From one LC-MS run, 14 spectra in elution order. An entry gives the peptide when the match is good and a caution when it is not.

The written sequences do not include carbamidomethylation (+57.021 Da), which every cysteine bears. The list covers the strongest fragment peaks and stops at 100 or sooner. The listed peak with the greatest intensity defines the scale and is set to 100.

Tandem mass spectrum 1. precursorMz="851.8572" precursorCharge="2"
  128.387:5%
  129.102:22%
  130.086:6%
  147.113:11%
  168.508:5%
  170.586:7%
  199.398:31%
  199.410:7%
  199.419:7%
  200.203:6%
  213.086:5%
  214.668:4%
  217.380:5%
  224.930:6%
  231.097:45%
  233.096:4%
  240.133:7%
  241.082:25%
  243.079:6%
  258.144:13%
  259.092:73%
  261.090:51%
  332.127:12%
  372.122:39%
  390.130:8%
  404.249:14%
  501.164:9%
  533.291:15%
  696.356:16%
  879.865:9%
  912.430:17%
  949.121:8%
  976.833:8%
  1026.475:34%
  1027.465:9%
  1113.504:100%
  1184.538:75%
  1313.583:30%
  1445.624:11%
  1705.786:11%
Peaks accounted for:
| m/z | ion |
|---|---|
| 129.102 | y1-H2O |
| 130.086 | y1-NH3 |
| 147.113 | y1 |
| 231.097 | a2 |
| 233.096 | int(EM-CO) |
| 241.082 | b2-H2O |
| 243.079 | int(EM-H2O) |
| 258.144 | y2-H2O |
| 259.092 | b2 |
| 261.090 | int(EM) |
| 332.127 | int(MEA) |
| 372.122 | b3-H2O |
| 390.130 | b3 |
| 404.249 | y3 |
| 501.164 | b4-H2O |
| 533.291 | y4 |
| 696.356 | y5 |
| 912.430 | y7 |
| 1026.475 | y8 |
| 1113.504 | y9 |
| 1184.538 | y10 |
| 1313.583 | y11 |
Candidate peptides:
1) EEMEASNSEYEKEK (99%)
Mass error: -2.4 ppm
Stretches of unproven order: S8-E9, K12-E13

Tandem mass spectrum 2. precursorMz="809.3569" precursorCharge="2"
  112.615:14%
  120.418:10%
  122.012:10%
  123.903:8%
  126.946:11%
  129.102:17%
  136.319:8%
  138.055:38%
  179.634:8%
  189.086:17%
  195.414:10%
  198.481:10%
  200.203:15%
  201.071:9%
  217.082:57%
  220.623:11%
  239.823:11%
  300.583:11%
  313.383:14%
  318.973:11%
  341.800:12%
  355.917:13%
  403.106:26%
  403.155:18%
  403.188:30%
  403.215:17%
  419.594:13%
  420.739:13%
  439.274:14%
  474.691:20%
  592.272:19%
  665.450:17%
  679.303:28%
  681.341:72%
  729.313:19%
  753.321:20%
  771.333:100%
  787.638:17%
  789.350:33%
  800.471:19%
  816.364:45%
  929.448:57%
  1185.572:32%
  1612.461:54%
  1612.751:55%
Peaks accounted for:
| m/z | ion |
|---|---|
| 129.102 | y1-H2O |
| 189.086 | a2 |
| 217.082 | b2 |
| 592.272 | y5 |
| 679.303 | y6 |
| 816.364 | y7 |
| 929.448 | y8 |
| 1185.572 | y11 |
Candidate peptides:
1) SEESANAIHSSGWDK (90%)
Mass error: -4.6 ppm
From protein: HECT-type E3 ubiquitin transferase (A0A3Q0KSC8)
Taxon: Schistosoma mansoni
Stretches of unproven order: S1-E2, E3-S4, A5-A7, S11-K15

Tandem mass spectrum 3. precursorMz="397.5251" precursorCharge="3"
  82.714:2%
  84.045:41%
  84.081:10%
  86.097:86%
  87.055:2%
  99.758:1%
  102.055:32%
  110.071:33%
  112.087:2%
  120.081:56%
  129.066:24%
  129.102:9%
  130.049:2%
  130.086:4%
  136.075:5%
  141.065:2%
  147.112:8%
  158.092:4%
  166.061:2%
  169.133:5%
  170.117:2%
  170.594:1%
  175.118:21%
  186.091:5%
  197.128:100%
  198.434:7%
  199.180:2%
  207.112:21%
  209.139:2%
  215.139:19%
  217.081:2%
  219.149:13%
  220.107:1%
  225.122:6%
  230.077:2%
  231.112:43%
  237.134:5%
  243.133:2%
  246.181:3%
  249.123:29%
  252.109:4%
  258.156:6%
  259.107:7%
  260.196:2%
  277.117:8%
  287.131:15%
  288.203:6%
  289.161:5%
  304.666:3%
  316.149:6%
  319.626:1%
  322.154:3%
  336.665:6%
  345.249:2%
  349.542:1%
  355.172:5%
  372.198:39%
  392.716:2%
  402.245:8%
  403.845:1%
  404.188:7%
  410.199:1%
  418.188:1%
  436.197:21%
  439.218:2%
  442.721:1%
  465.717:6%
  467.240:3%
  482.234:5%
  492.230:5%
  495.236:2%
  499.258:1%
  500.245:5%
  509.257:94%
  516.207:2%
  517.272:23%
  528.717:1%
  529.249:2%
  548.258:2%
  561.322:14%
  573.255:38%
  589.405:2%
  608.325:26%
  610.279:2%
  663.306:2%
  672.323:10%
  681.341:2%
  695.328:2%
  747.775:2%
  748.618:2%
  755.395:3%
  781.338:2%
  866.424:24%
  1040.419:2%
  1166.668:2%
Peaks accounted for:
| m/z | ion |
|---|---|
| 84.045 | imm. E-H2O |
| 86.097 | imm. L/I |
| 87.055 | imm. N |
| 102.055 | a1 |
| 110.071 | imm. H |
| 112.087 | imm. R-NH3 |
| 120.081 | imm. F |
| 158.092 | y1-NH3 |
| 175.118 | y1 |
| 215.139 | a2 |
| 225.122 | b2-H2O |
| 243.133 | b2 |
| 258.156 | y2-CH4SO |
| 287.131 | y4²⁺ |
| 304.666 | y5-CH4SO²⁺ |
| 322.154 | y2 |
| 336.665 | y5²⁺ |
| 372.198 | y3-CH4SO |
| 410.199 | y6²⁺ |
| 418.188 | y3-H2O |
| 436.197 | y3 |
| 465.717 | y7-H2O²⁺ |
| 509.257 | y4-CH4SO |
| 573.255 | y4 |
| 608.325 | y5-CH4SO |
| 672.323 | y5 |
| 755.395 | y6-CH4SO |
Candidate peptides:
1) EIEFVHNM(+15.99)R (99%)
Mass error: -1.3 ppm
From protein: EF-hand domain-containing protein (A0A5K4FCA5)
Taxon: Schistosoma mansoni
Stretches of unproven order: E1-I2

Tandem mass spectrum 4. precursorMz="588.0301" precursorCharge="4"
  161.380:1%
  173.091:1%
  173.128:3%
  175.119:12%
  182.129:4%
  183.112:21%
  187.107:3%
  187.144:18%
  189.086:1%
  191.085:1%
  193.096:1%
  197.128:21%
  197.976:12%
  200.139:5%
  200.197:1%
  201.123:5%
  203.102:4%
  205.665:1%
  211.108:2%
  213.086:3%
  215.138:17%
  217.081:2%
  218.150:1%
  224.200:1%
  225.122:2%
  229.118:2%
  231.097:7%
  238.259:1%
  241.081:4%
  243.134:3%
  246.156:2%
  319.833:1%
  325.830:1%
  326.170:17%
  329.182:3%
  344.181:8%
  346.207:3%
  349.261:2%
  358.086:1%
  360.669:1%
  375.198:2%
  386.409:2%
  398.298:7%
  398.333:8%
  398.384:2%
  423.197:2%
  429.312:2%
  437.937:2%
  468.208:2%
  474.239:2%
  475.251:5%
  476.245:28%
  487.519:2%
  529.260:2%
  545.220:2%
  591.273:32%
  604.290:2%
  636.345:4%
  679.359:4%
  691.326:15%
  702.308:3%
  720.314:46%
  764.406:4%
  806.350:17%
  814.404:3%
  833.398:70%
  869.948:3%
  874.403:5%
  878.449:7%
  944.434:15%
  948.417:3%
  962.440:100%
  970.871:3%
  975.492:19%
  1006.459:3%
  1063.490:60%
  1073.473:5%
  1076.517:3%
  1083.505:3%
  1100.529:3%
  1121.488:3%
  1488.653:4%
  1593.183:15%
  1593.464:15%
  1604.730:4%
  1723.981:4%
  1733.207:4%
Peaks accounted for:
| m/z | ion |
|---|---|
| 200.139 | a2 |
| 201.123 | y2-NH3 |
| 211.108 | b2-NH3 |
| 218.150 | y2 |
| 329.182 | a3 |
| 346.207 | y3 |
| 468.208 | b4-H2O |
| 475.251 | y4 |
| 604.290 | y5 |
| 691.326 | y6 |
| 806.350 | y7 |
| 1006.459 | y9 |
| 1083.505 | b9-NH3 |
| 1100.529 | b9 |
| 1121.488 | y10 |
Candidate peptides:
1) QVEEERETVKDSLDSEEQAK (90%)
Mass error: -2.8 ppm
Stretches of unproven order: Q1-V9, S12-L13, A19-K20
Probably mixed in: ITELEDTAER [z=2] - y1 175.119, b2 215.138, b3 344.181, y3 375.198, y4 476.245, y5 591.273, y6 720.314, y7 833.398, y8 962.440, y9 1063.490

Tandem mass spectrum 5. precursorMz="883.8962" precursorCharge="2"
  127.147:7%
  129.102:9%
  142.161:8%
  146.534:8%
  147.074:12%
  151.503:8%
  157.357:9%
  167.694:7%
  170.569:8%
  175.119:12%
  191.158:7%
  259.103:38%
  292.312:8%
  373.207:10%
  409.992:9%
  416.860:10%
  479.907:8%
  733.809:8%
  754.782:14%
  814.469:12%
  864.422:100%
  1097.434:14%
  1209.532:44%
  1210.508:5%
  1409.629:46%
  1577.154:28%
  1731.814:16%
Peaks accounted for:
| m/z | ion |
|---|---|
| 175.119 | y1 |
| 259.103 | b3 |
| 864.422 | y7 |
| 1209.532 | y10 |
| 1409.629 | y12 |
Candidate peptides:
1) SNGVAESEEPETFTNR (90%)
Mass error: +1.3 ppm
Stretches of unproven order: S1-G3, A5-E6, S7-E9, P10-N15

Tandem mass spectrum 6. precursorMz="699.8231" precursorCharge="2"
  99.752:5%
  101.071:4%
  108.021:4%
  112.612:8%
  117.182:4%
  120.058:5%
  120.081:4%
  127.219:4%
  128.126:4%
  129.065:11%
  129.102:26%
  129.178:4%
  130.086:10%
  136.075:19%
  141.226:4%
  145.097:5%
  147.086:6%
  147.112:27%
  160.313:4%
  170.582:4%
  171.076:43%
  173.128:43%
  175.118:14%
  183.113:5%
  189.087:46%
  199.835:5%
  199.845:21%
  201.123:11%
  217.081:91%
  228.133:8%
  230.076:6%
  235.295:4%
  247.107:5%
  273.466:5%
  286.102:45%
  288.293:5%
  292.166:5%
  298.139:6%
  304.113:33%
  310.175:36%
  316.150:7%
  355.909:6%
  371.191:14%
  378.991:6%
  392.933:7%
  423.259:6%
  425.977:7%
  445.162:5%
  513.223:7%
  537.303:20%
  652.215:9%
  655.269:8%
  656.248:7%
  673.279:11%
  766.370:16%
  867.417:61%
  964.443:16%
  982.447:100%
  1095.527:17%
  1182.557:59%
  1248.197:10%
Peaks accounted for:
| m/z | ion |
|---|---|
| 129.102 | y1-H2O |
| 130.086 | y1-NH3 |
| 136.075 | imm. Y |
| 147.112 | y1 |
| 173.128 | int(SL-CO) |
| 183.113 | int(SL-H2O) |
| 189.087 | a2 |
| 201.123 | int(SL) |
| 217.081 | b2 |
| 228.133 | int(NI) |
| 230.076 | int(ND) |
| 286.102 | b3-H2O |
| 292.166 | y2-H2O |
| 298.139 | int(DSL-H2O) |
| 304.113 | b3 |
| 310.175 | y2 |
| 316.150 | int(DSL) |
| 423.259 | y3 |
| 445.162 | int(TNDN) |
| 537.303 | y4 |
| 766.370 | y6 |
| 867.417 | y7 |
| 982.447 | y8 |
| 1095.527 | y9 |
| 1182.557 | y10 |
Candidate peptides:
1) TDSLDTNDNIYK (99%)
Mass error: +0.4 ppm
From protein: Titin (A0A5K4F423)
Taxon: Schistosoma mansoni
Stretches of unproven order: T1-D2, N7-D8

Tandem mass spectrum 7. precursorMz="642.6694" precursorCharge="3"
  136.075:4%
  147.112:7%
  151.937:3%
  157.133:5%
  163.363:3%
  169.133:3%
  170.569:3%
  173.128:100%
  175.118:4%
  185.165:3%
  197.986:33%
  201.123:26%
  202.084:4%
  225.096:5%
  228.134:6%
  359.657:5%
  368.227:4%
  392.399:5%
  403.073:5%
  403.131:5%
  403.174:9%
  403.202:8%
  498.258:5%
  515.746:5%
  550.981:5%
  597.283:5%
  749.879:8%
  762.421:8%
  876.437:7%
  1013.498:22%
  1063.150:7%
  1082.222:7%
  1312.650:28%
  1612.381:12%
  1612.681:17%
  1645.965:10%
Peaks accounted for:
| m/z | ion |
|---|---|
| 147.112 | y1 |
| 173.128 | a2 |
| 201.123 | b2 |
| 228.134 | int(LN) |
| 498.258 | b5-NH3 |
| 749.879 | y13²⁺ |
| 876.437 | y7 |
| 1013.498 | y8 |
| 1312.650 | y11 |
Candidate peptides:
1) TVLNSVGIEHDSERLEK (90%)
Mass error: +0.5 ppm
From protein: Large ribosomal subunit protein P2 (G4VFI4)
Taxon: Schistosoma mansoni
Stretches of unproven order: T1-V2, L3-N4, S5-V6, G7-E9, D11-E16

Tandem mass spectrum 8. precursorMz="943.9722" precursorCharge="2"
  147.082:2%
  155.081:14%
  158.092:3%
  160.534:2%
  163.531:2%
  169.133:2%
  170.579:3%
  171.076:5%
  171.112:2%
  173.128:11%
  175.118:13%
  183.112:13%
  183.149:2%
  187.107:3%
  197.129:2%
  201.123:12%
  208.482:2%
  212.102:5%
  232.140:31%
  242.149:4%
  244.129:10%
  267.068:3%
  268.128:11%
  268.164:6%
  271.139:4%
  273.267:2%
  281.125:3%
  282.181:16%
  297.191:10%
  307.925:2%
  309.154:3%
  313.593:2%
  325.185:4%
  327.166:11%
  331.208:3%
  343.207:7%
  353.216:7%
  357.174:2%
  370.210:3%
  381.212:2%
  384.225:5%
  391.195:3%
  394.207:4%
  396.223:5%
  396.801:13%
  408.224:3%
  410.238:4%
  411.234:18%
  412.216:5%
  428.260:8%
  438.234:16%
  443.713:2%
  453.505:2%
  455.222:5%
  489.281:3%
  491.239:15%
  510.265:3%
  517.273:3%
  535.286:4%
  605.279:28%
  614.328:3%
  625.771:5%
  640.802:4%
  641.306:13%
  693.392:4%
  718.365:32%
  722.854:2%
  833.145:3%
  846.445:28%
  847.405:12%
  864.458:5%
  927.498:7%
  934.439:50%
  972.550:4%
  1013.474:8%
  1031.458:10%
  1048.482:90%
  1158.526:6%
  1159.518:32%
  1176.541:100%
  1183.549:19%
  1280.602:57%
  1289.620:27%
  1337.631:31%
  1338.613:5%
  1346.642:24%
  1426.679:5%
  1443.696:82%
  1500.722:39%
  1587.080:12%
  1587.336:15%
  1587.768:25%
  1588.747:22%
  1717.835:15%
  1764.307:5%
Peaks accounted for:
| m/z | ion |
|---|---|
| 155.081 | int(GP) |
| 158.092 | y1-NH3 |
| 171.112 | int(GL) |
| 173.128 | a2 |
| 175.118 | y1 |
| 183.112 | b2-H2O |
| 187.107 | int(VS) |
| 201.123 | b2 |
| 212.102 | int(GPG) |
| 232.140 | y2 |
| 242.149 | int(LQ) |
| 244.129 | int(VSG) |
| 268.164 | int(PGL) |
| 282.181 | b3-H2O |
| 325.185 | int(GPGL) |
| 331.208 | y3 |
| 357.174 | int(ELN) |
| 396.223 | int(PGLQ) |
| 491.239 | y4 |
| 510.265 | int(PGLQN) |
| 605.279 | y5 |
| 693.392 | b8-H2O |
| 718.365 | y6 |
| 847.405 | y7 |
| 934.439 | y8 |
| 1031.458 | y9-NH3 |
| 1048.482 | y9 |
| 1158.526 | y10-H2O |
| 1159.518 | y10-NH3 |
| 1176.541 | y10 |
| 1289.620 | y11 |
| 1346.642 | y12 |
| 1426.679 | y13-NH3 |
| 1443.696 | y13 |
| 1500.722 | y14 |
Candidate peptides:
1) VTVSGPGLQNSELNCVGR (99%)
Mass error: -0.9 ppm
Stretches of unproven order: V1-T2, V3-S4

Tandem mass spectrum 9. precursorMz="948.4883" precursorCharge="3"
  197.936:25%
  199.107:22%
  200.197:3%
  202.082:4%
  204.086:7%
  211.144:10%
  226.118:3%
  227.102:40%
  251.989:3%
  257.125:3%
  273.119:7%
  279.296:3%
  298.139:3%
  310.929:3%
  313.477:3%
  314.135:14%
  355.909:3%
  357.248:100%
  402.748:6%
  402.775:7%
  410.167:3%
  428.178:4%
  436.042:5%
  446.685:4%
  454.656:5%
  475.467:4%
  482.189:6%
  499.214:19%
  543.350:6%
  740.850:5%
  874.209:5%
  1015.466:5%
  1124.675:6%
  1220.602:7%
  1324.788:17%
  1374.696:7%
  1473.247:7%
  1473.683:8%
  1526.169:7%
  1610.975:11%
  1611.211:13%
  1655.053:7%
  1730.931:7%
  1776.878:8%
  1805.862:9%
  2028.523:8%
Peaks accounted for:
| m/z | ion |
|---|---|
| 273.119 | int(SNA) |
| 298.139 | int(APE) |
| 314.135 | int(PES) |
| 357.248 | y3 |
| 428.178 | int(PESN) |
| 499.214 | int(PESNA) |
| 543.350 | y5 |
| 1124.675 | y10 |
| 1324.788 | y12 |
| 1730.931 | y15 |
Candidate peptides:
1) IAPESNASQTNNYESISRPQISVPIK (60%)

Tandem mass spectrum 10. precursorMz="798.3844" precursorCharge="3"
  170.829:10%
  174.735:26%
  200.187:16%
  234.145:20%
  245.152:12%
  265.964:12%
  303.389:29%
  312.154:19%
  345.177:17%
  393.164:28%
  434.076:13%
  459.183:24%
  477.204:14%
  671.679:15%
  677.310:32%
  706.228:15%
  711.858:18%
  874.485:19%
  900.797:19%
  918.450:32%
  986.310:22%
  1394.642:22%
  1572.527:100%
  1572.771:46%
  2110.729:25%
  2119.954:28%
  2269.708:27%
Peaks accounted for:
| m/z | ion |
|---|---|
| 234.145 | y2 |
| 345.177 | y3-H2O |
| 459.183 | b4 |
| 677.310 | y6 |
| 918.450 | y8 |
Candidate peptides:
1) NSQEVLDTISTTDALQNEAESK (60%)

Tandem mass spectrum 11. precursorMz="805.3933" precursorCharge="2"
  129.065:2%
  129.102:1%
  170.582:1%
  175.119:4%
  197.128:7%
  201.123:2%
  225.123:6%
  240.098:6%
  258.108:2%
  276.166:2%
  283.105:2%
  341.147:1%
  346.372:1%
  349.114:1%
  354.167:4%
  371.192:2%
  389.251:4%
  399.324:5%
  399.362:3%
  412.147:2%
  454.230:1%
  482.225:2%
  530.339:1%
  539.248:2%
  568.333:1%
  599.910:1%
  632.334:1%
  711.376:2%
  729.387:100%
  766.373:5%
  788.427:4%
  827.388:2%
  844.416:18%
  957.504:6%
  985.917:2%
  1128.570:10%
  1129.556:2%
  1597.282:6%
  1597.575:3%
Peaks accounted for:
| m/z | ion |
|---|---|
| 175.119 | y1 |
| 197.128 | a2 |
| 225.123 | b2 |
| 240.098 | int(EQ-H2O) |
| 258.108 | int(EQ) |
| 276.166 | y2 |
| 341.147 | int(PNE) |
| 354.167 | b3 |
| 371.192 | int(LEQ) |
| 389.251 | y3 |
| 454.230 | a4 |
| 482.225 | b4 |
| 539.248 | b5 |
| 632.334 | y5 |
| 711.376 | y6-H2O |
| 729.387 | y6 |
| 766.373 | b7 |
| 827.388 | y7-NH3 |
| 844.416 | y7 |
| 957.504 | y8 |
| 1128.570 | y10 |
Candidate peptides:
1) (-17.03)-QLEQGNLDPNELTR (99%)
Mass error: -1.4 ppm
From protein: Valine--tRNA ligase (A0A3Q0KJL0)
Taxon: Schistosoma mansoni
Stretches of unproven order: Q1-L2, N10-E11

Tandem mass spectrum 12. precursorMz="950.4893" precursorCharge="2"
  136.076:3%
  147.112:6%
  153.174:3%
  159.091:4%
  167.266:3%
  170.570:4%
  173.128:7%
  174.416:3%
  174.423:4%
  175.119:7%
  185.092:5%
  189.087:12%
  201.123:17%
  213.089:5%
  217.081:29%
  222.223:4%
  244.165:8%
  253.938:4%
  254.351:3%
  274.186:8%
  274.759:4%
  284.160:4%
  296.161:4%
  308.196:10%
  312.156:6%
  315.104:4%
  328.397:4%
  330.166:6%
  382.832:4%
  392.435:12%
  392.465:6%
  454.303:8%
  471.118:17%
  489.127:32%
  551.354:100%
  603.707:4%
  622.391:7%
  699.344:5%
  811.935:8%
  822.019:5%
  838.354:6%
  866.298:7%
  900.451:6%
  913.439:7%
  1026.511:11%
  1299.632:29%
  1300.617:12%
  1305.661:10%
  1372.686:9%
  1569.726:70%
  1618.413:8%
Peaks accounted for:
| m/z | ion |
|---|---|
| 147.112 | y1 |
| 189.087 | a2 |
| 217.081 | b2 |
| 244.165 | y2 |
| 308.196 | int(PPL) |
| 312.156 | b3-H2O |
| 330.166 | b3 |
| 454.303 | y4 |
| 551.354 | y5 |
| 622.391 | y6 |
Candidate peptides:
1) SELSTNSSMLDLAPPLPK (90%)
Mass error: -1.0 ppm
From protein: Eukaryotic translation initiation factor 3 subunit H (A0A3Q0KV84)
Taxon: Schistosoma mansoni
Stretches of unproven order: S1-E2, S4-L12, P15-L16

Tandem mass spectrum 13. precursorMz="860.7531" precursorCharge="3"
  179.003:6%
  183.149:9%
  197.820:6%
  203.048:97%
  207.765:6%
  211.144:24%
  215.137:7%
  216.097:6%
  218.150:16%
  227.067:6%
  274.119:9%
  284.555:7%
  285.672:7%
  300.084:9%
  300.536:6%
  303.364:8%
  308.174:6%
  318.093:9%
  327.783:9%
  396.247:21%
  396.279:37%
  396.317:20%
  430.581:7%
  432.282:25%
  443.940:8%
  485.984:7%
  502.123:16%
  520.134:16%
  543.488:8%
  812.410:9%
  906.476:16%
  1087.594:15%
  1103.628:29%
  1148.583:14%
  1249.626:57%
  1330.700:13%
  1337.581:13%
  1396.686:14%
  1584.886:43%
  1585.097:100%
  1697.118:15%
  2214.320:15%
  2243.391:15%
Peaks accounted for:
| m/z | ion |
|---|---|
| 203.048 | b1 |
| 218.150 | y2 |
| 300.084 | int(DDS-H2O) |
| 318.093 | int(DDS) |
| 432.282 | y4 |
| 502.123 | b4-H2O |
| 520.134 | b4 |
| 1103.628 | y10 |
Candidate peptides:
1) (+42.01)-CDDSWLNESSIKDKDSLITLAK (60%)

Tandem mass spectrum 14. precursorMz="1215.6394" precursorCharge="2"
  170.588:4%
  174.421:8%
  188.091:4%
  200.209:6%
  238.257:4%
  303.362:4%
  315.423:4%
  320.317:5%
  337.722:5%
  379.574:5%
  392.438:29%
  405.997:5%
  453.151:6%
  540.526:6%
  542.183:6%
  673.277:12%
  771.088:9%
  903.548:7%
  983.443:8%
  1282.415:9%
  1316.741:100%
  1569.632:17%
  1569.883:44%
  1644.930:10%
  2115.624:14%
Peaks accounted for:
| m/z | ion |
|---|---|
| 673.277 | b7 |
| 903.548 | y9 |
| 983.443 | b10-H2O |
| 1316.741 | y13 |
| 1644.930 | y16 |
Candidate peptides:
1) LGDGNTDIQSLPTTNTATILASVK (60%)

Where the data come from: The biological material was derived from Schistosoma mansoni. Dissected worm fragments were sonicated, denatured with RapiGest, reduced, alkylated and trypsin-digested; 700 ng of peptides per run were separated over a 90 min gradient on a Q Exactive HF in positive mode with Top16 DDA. Conditions of this sample: material: esophageal fragment of adult worm; time: adult, 45 days after mouse infection. Protease for the digest: trypsin. The measurements were made on Q Exactive HF.